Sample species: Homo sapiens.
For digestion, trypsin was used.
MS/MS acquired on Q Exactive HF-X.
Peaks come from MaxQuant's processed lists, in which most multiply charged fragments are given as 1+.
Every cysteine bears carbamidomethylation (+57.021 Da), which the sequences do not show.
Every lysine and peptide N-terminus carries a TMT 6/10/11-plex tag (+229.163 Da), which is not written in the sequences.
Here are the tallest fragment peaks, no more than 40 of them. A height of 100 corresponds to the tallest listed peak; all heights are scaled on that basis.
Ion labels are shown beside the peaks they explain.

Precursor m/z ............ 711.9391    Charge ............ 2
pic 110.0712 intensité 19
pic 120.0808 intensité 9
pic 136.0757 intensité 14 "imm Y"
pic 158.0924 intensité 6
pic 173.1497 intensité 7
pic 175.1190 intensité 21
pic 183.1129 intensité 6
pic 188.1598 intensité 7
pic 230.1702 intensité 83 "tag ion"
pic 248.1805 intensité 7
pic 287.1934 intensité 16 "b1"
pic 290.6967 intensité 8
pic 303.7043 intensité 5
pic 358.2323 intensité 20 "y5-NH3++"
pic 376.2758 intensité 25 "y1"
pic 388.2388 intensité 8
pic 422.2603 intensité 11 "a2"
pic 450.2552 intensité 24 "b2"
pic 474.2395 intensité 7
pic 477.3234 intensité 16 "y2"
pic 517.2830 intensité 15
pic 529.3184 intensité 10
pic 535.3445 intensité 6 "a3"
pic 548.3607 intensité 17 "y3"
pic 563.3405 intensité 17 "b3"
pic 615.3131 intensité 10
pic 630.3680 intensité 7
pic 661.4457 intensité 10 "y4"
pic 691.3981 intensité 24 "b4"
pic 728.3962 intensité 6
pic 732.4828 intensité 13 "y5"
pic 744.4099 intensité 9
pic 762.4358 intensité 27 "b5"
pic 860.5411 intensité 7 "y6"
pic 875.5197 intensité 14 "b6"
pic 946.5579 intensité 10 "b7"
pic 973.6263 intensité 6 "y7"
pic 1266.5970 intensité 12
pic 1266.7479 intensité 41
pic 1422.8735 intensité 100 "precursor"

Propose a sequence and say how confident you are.
GYLQALATK
Probability: 99%

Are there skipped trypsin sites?
The peptide contains none.

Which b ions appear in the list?
b1, b2, b3, b4, b5, b6 and b7.

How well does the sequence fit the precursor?
Compared with the calculated m/z (711.9397), the error amounts to -0.8 ppm.

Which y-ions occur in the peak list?
y1, y2, y3, y4, y5, y6 and y7.